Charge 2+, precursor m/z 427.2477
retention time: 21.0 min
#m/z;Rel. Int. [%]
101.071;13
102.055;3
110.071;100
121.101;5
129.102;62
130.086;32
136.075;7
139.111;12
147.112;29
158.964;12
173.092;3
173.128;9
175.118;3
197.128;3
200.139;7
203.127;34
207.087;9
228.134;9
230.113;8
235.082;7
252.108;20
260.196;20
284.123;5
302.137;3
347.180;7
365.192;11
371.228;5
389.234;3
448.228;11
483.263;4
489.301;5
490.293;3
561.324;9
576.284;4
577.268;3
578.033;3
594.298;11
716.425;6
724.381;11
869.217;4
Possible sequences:
* HNITQIK: near certain
Elemental formula: C37H64N12O11
Theoretical neutral mass: 852.4818 Da
Share of listed intensity explained: 72%
Cleavages seen: 5 of 6
Observed mass: 852.481 Da
Order not fixed by the main ion series: T4-Q5
Interpreted peaks:
mz,ion
101.071,imm Q
110.071,imm H
129.102,y1-H2O
130.086,y1-NH3
147.112,y1
200.139,internal-NI-CO
228.134,internal-NI
230.113,internal-TQ
235.082,b2-NH3
252.108,b2
260.196,y2
347.180,b3-H2O
365.192,b3
371.228,y3-NH3
448.228,b4-H2O
489.301,y4
576.284,b5-H2O
577.268,b5-NH3
594.298,b5
716.425,y6

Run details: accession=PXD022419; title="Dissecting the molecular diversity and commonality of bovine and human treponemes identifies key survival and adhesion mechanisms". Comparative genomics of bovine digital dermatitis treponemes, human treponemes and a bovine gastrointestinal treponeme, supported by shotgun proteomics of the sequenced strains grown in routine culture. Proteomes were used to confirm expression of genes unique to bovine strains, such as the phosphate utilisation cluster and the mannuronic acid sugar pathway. Enzyme: trypsin. For these measurements the instrument was Q Exactive.